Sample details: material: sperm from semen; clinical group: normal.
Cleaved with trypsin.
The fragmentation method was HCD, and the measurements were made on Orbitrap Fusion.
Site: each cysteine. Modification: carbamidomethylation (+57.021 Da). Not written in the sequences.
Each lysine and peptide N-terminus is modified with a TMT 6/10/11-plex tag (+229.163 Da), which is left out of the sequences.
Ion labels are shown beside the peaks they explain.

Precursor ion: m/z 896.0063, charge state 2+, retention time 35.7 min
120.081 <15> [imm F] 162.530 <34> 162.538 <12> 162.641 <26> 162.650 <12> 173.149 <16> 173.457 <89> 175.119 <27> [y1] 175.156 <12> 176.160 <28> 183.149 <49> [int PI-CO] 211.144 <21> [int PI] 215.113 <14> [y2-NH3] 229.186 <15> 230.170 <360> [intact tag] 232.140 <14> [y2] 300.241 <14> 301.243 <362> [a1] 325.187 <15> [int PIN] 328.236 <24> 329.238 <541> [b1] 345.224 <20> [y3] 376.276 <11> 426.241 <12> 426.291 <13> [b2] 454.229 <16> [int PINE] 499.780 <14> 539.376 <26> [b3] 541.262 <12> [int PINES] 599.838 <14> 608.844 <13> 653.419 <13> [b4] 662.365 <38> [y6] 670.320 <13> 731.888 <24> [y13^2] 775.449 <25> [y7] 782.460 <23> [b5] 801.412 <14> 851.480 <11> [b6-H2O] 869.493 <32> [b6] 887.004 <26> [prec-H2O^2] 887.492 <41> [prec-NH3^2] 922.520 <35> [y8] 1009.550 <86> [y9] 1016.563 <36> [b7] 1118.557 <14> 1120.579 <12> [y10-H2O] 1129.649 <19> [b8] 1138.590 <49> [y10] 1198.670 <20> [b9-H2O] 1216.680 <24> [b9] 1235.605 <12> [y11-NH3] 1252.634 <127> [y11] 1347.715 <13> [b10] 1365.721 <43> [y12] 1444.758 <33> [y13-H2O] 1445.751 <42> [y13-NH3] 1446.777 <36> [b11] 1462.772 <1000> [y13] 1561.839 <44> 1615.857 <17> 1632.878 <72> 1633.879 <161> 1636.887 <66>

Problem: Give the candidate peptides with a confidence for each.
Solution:
  VPINESFISMVIGR: firm, 99%

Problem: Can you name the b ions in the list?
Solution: b1, b2, b3, b4, b5, b6, b7, b8, b9, b10 and b11.

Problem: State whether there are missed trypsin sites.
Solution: No missed sites.